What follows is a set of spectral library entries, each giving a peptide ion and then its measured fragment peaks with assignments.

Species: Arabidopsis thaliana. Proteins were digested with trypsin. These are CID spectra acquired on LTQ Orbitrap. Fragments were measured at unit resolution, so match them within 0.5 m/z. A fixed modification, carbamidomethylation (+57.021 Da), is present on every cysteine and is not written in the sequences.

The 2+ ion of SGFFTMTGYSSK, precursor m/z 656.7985
234.27 = 0.020 y2
247.21 = 0.048
267.11 = 0.011
292.07 = 0.092 b3
295.24 = 0.016
321.18 = 0.123 y3
394.26 = 0.031
411.24 = 0.047 a4
421.09 = 0.012
428.75 = 0.019
439.12 = 0.080 b4
484.26 = 0.074 y4
502.27 = 0.019
504.28 = 0.035
506.23 = 0.012
522.18 = 0.111 b5-H2O
540.16 = 0.070 b5
541.27 = 0.255 y5
566.80 = 0.030
584.75 = 0.121 y10^2
589.72 = 0.016
594.99 = 0.017
598.78 = 0.028
635.21 = 0.088
638.97 = 0.125
642.32 = 0.339 y6
643.29 = 0.021
645.26 = 0.010
647.79 = 1.000 precursor-H2O^2
648.43 = 0.105
671.29 = 0.062 b6
736.28 = 0.027
754.37 = 0.097 b7-H2O
755.33 = 0.023
772.17 = 0.079
773.39 = 0.296 y7
793.36 = 0.015
806.31 = 0.017
811.33 = 0.044 b8-H2O
829.30 = 0.040 b8
856.49 = 0.038 y8-H2O
874.40 = 0.522 y8
875.46 = 0.013 y8+i
956.25 = 0.015
974.28 = 0.149 b9-H2O
992.33 = 0.125 b9
1003.46 = 0.032 y9-H2O
1021.46 = 0.472 y9
1022.48 = 0.021 y9+i
1061.46 = 0.036 b10-H2O
1079.40 = 0.056 b10
1166.37 = 0.017
1168.66 = 0.020
P(correct): 99%

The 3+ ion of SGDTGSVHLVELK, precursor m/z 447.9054
129.13 = 0.161 y1-H2O
130.20 = 0.100
147.20 = 0.175 y1
199.22 = 0.066
213.16 = 0.083
227.19 = 0.130
228.15 = 0.055
242.17 = 0.179 y2-H2O or b3-H2O
255.17 = 0.071
257.29 = 0.058
260.20 = 0.211 y2 or b3
272.12 = 1.000
273.21 = 0.113
305.96 = 0.079
322.19 = 0.101
341.13 = 0.133
343.21 = 0.066 b4-H2O
361.18 = 0.153 b4
362.03 = 0.082
373.19 = 0.059
385.25 = 0.409
386.16 = 0.116
426.28 = 0.115
427.46 = 0.222
429.28 = 0.130
430.92 = 0.917
432.00 = 0.267
435.90 = 0.351
438.22 = 0.231
438.85 = 0.296
440.23 = 0.057
441.57 = 0.722
454.20 = 0.126
469.59 = 0.119
470.42 = 0.061
475.27 = 0.212
476.07 = 0.198
478.25 = 0.091
483.72 = 0.226
484.34 = 0.085
485.45 = 0.066
486.46 = 0.075
491.39 = 0.222 y9^2
496.22 = 0.117
499.91 = 0.071
501.46 = 0.061
513.32 = 0.835
514.36 = 0.358
515.44 = 0.092
518.02 = 0.239
518.90 = 0.089
522.86 = 0.131
524.05 = 0.177
525.36 = 0.084
526.53 = 0.505
530.34 = 0.490
531.70 = 0.530
532.55 = 0.415
534.58 = 0.709
535.58 = 0.075
540.24 = 0.602
540.98 = 0.266
541.99 = 0.438 y10^2 or b11^2
550.43 = 0.123
559.70 = 0.070
566.57 = 0.093
567.50 = 0.103
574.40 = 0.358
575.12 = 0.177
579.09 = 0.090
583.03 = 0.489
584.17 = 0.171
588.49 = 0.583
589.69 = 0.136
590.41 = 0.217
597.09 = 0.651
598.14 = 0.085
599.34 = 0.666 y11^2
600.42 = 0.310
601.44 = 0.146
606.11 = 0.388
606.95 = 0.058
608.25 = 0.184
619.02 = 0.095
626.34 = 0.144
627.82 = 0.150 y12^2
663.46 = 0.088
680.25 = 0.076
694.41 = 0.068
695.53 = 0.060
713.22 = 0.134
729.41 = 0.117
739.32 = 0.124
740.51 = 0.072
808.53 = 0.063
826.47 = 0.807
827.49 = 0.354
828.53 = 0.126
852.60 = 0.059
853.47 = 0.055
P(correct): 99%

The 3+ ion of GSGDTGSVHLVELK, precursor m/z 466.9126
145.16 = 0.027 b2
260.23 = 0.118 y2
299.11 = 0.013
317.24 = 0.020 b4
390.93 = 0.014
400.09 = 0.021
445.82 = 0.012
447.30 = 0.017
448.08 = 0.042
449.21 = 0.023
451.06 = 0.015
455.09 = 0.349
457.73 = 0.054
460.99 = 0.367 precursor-H2O^3
488.10 = 0.017
491.43 = 0.084 y9^2
541.84 = 0.125 y10^2
542.45 = 0.045
552.46 = 0.082
561.44 = 0.285 b12-H2O^2
570.42 = 0.060 b12^2
590.68 = 0.012
599.38 = 0.072 y11^2
600.01 = 0.016
601.40 = 0.018
619.07 = 0.151 y12-H2O^2
627.99 = 1.000 y12^2
643.18 = 0.010
P(correct): 99%

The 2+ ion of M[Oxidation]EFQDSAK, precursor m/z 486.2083
147.01 = 0.016
185.21 = 0.020
195.11 = 0.016
234.23 = 0.019
244.80 = 0.026
259.19 = 0.030 b2-H2O
277.26 = 0.017
285.25 = 0.027
292.74 = 0.021
294.45 = 0.018
302.25 = 0.252
303.36 = 0.029
305.31 = 0.064 y3
312.11 = 0.022
314.83 = 0.029
320.86 = 0.026
337.14 = 0.024
341.31 = 0.022
348.41 = 0.021
356.96 = 0.058
371.40 = 0.018
372.08 = 0.022
373.44 = 0.016
374.86 = 0.016
375.62 = 0.019
392.18 = 0.032
393.04 = 0.016
399.27 = 0.036
400.21 = 0.018
410.36 = 0.027
411.07 = 0.076
412.92 = 0.128 y7^2
415.01 = 0.032
418.10 = 0.038
420.17 = 0.051
423.40 = 0.038
424.29 = 0.062 b3
425.17 = 0.054
426.47 = 0.018
429.09 = 0.088
432.54 = 0.017
463.75 = 0.078
465.82 = 0.062
467.99 = 0.286
468.87 = 0.146
469.62 = 0.037
470.67 = 0.036
471.63 = 0.082
472.83 = 0.104
473.93 = 0.091
474.91 = 0.068
476.50 = 1.000
477.29 = 0.712
478.01 = 0.328
479.65 = 0.185
480.34 = 0.033
506.69 = 0.046
523.55 = 0.017
524.39 = 0.017
526.64 = 0.025
530.55 = 0.029
531.44 = 0.018
533.60 = 0.027
534.87 = 0.028
545.65 = 0.017
548.31 = 0.059 y5
552.40 = 0.031 b4
554.84 = 0.020
555.84 = 0.018
557.43 = 0.016
560.70 = 0.023
562.51 = 0.023
597.63 = 0.018
606.27 = 0.018
610.92 = 0.028
615.41 = 0.028
628.80 = 0.022
642.32 = 0.051
645.46 = 0.019
646.25 = 0.044
647.99 = 0.017
654.84 = 0.017
662.57 = 0.026
667.24 = 0.033 b5
671.90 = 0.152
686.69 = 0.023
695.38 = 0.241 y6
696.57 = 0.058 y6+i
728.57 = 0.023
733.48 = 0.039
736.62 = 0.018
738.60 = 0.038
752.90 = 0.016
809.48 = 0.025
811.17 = 0.017
823.66 = 0.030
824.62 = 0.033
825.44 = 0.024
834.28 = 0.070
844.49 = 0.023
P(correct): 98%